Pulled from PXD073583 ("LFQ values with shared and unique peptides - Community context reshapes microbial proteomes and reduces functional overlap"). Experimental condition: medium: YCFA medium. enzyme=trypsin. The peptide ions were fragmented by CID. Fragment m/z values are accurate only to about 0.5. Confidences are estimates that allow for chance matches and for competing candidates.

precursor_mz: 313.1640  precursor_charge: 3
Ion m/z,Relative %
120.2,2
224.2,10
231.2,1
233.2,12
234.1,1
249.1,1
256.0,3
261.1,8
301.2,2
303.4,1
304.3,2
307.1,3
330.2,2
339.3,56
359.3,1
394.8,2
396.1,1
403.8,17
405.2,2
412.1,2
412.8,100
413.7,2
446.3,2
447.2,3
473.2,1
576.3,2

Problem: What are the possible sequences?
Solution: IFTEYHK
Confidence: confident
Not ruled out: none in contention

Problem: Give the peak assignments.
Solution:
y3 2+: 224.2
a2: 233.2
b2: 261.1
precursor-H2O 3+: 307.1
y5 2+: 339.3
y6-H2O 2+: 403.8
y6 2+: 412.8
y3: 447.2

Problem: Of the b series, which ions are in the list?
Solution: b2.

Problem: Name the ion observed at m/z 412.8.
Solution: The peak at m/z 412.8 is the ion y6 2+, which here means the last 6 residues (FTEYHK), charge 2+.

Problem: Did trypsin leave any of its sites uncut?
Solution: There are none.